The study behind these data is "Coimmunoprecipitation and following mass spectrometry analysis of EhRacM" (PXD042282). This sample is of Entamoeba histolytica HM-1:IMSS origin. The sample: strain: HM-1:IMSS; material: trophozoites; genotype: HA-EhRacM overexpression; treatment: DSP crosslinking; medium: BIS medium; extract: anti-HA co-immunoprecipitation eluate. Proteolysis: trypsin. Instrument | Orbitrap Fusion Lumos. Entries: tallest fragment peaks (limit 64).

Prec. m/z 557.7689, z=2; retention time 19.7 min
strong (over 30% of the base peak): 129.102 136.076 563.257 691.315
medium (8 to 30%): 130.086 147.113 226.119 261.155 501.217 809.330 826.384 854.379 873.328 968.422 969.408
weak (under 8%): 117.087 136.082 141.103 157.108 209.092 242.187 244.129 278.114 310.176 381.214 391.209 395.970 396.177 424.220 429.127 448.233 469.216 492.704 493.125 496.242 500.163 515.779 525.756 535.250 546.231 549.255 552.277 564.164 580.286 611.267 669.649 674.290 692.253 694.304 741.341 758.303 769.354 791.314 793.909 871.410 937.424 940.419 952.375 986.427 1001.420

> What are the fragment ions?
* 129.102 = y1-18
* 130.086 = y1-17
* 136.076 = Imm-Y
* 147.113 = y1
* 244.129 = y2-17
* 261.155 = y2
* 278.114 = int YN
* 391.209 = b3
* 424.220 = y3
* 448.233 = b4
* 535.250 = y4-17
* 546.231 = b5-17
* 549.255 = precursor-17(2+)
* 552.277 = y4
* 563.257 = b5
* 674.290 = b6-17
* 691.315 = b6
* 826.384 = a7
* 854.379 = b7
* 940.419 = y8-18
* 968.422 = b8

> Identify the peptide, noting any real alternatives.
RAYGDQYNK (99%)
Probable co-eluting peptide: IKDM[+15.9949]DDAYK, charge 2, m/z 557.76; its peaks: b2 242.187, y2 310.176, y3 381.214, y4 496.242, y5 611.267, y6 758.303, y7 873.328, y8 1001.420